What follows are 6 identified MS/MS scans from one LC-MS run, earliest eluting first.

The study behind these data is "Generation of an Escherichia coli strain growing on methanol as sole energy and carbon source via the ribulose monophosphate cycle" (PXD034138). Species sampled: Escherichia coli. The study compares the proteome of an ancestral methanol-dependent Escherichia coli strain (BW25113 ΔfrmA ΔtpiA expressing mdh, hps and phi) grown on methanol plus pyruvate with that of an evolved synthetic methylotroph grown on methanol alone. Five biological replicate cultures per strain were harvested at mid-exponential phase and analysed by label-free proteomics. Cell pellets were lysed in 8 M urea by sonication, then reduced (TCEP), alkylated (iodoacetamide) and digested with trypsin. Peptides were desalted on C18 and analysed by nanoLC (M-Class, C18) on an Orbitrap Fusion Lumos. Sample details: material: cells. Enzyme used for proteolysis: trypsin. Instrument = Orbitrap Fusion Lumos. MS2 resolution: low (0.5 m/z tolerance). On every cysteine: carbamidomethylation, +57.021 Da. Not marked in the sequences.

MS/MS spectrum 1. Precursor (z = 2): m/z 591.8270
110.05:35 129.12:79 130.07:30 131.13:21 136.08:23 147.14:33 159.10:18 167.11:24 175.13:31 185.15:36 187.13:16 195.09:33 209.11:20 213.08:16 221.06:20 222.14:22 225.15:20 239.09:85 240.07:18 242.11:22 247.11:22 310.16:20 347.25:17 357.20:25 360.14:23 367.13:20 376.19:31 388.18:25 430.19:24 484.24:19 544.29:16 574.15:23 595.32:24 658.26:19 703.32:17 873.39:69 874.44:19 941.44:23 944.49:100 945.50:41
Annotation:
129.12,y1-H2O
110.05,imm H
147.14,y1
595.32,y5-H2O
941.44,y8
242.11,b2
225.15,b2-NH3
484.24,y4
347.25,y3
Ranking:
* IQSQLEHLSK: strong, 90%
Chemical formula: C51H87N15O17
Calculated mass: 1181.6404 Da

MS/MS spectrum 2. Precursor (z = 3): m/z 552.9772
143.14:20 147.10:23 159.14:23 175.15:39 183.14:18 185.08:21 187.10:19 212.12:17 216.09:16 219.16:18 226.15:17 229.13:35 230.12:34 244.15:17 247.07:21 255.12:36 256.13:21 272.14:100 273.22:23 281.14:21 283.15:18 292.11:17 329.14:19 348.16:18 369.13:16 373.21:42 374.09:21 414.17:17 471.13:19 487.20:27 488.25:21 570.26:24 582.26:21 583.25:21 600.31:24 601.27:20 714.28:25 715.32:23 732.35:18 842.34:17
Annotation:
373.21,y3
229.13,a3
570.26,b6
147.10,y1
471.13,b5 or b10^2
187.10,y3^2
183.14,b2-NH3
Ranking:
* KAGVDVLGISTDKPEK: strong, 90%
Chemical formula: C72H125N19O25
Calculated mass: 1655.9094 Da

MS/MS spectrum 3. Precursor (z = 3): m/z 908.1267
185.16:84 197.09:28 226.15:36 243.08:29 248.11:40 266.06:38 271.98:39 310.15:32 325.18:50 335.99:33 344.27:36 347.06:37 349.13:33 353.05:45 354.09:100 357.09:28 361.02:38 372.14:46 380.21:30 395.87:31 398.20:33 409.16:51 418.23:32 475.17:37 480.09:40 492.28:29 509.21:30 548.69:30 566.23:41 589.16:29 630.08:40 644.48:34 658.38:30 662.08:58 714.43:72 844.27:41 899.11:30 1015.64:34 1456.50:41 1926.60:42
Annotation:
714.43,y7
353.05,a3 or b6^2
566.23,b10^2 or y10^2
248.11,y2
266.06,b2
361.02,y3
509.21,b4
589.16,b5-NH3
492.28,b4-NH3
Ranking:
* HKDKPVIVVDGSGMQCQEPANALTK: strong, 90%
Chemical formula: C115H192N34O38S2
Calculated mass: 2721.3578 Da

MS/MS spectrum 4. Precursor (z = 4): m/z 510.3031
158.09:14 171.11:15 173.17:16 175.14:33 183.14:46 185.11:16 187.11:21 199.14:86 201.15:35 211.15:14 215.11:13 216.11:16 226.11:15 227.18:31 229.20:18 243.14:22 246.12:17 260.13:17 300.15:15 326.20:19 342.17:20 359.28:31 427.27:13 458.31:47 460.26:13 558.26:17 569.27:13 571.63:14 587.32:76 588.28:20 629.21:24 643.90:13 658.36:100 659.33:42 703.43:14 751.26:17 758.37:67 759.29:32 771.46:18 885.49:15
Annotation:
199.14,a2
587.32,y10^2
359.28,y3
227.18,b2
243.14,y2-NH3
342.17,y3-NH3
751.26,y13^2
260.13,y2
558.26,y5-NH3
300.15,a3
703.43,y6
460.26,y4
643.90,y11^2
Ranking:
* LLTPIDVNKNNIKDTVIK: strong, 90%
Chemical formula: C91H160N24O28
Calculated mass: 2037.1834 Da

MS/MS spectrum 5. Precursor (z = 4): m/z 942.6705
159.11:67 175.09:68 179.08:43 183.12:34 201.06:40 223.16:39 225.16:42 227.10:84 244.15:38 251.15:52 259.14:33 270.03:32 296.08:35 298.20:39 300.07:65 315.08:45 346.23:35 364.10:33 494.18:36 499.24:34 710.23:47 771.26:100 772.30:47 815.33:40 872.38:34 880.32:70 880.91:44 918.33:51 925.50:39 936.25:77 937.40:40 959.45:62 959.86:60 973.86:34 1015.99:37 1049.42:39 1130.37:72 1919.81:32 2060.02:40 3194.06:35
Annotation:
771.26,b7
936.25,y8
1130.37,b10
880.32,b15^2 or y21^3
175.09,y1
159.11,imm W
918.33,b8
772.30,b7 isotope
710.23,y6
937.40,y8 isotope
815.33,b20^3
1049.42,y9
494.18,y4
973.86,b16^2
Ranking:
* GAHSRFDFPDRDDENWLCHSLYLPESESMTR: strong, 90%
Chemical formula: C162H235N47O54S2
Calculated mass: 3766.6529 Da

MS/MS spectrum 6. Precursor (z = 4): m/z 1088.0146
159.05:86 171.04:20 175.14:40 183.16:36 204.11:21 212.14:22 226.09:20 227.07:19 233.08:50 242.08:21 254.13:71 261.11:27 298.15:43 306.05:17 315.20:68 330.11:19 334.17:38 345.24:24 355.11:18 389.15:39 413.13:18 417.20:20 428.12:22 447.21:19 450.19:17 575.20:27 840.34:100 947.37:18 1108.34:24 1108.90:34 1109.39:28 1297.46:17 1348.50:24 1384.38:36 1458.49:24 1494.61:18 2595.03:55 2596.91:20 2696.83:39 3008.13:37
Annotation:
840.34,y8
159.05,imm W
233.08,a2
175.14,y1
1108.90,y20^2
261.11,b2
575.20,b4
1458.49,y27^2
1348.50,y25^2
345.24,y3
447.21,b3
1297.46,y24^2
Ranking:
* LFWQLPGVYSTAAGYTGGYTPNPTYREVCSGDTGHAEAVR: strong, 90%
Chemical formula: C194H282N52O61S
Calculated mass: 4348.0284 Da